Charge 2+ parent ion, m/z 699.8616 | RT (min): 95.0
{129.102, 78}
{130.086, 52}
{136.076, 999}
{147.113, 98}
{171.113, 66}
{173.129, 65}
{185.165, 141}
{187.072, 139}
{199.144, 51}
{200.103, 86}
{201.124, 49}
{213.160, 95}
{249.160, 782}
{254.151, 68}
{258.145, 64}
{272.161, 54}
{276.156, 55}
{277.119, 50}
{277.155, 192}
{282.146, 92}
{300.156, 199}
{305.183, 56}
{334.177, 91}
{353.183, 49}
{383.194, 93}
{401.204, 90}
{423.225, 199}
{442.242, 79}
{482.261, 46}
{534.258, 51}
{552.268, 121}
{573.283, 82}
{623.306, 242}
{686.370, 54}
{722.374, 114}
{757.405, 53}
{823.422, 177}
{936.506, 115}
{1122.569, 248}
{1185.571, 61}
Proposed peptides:
1. YLGELTVAEFEK (confidence 99%)
Elemental formula: C65H99N13O21
Calculated monoisotopic mass: 1397.7078 Da
Bond coverage: 10 of 11
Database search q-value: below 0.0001
Protein: Galactokinase (galK, D5RCY3)
Residues: 247-258
Species: Fusobacterium nucleatum
Measured neutral mass: 1397.709 Da
Order taken from the database: Y1-L2
Interpreted peaks: 136.076 (Y immonium) | 249.160 (a(2)) | 1122.569 (y(10)) | 623.306 (y(5)) | 423.225 (y(3)) | 277.155 (b(2)) | 823.422 (y(7)) | 552.268 (y(4)) | 936.506 (y(8)) | 722.374 (y(6)) | 147.113 (y(1)) | 334.177 (b(3)) | 401.204 (internal-GELT) | 129.102 (y(1)-H2O) | 254.151 (internal-TVA-H2O) | 171.113 (internal-LG) | 173.129 (internal-TV-CO) | 258.145 (y(2)-H2O) | 276.156 (y(2)) | 272.161 (internal-TVA) | 130.086 (y(1)-NH3) | 534.258 (y(4)-H2O) | 277.119 (internal-EF) | 201.124 (internal-TV)
Probable second peptide in the scan: EGLAQVVLVGNQEAIMHSAK, 3+, precursor 698.71. Ions: 187.072 (b(2)) | 300.156 (b(3)) | 305.183 (y(3)) | 442.242 (y(4)) | 573.283 (y(5)) | 686.370 (y(6)) | 757.405 (y(7)) | 1185.571 (y(11))

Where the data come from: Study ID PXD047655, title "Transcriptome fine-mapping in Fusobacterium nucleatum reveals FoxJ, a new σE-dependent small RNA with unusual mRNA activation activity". The sample analysed here came from Fusobacterium nucleatum subsp. nucleatum ATCC 23726. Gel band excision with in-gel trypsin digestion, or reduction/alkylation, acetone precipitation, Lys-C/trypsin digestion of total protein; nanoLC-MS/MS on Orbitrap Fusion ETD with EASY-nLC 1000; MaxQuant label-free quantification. Experimental condition: strain: ATCC 23726; material: cells; genome: NZ_CP028109.1. The proteins were cleaved with trypsin. Peptides were fragmented with HCD and the spectra were recorded on Orbitrap Fusion.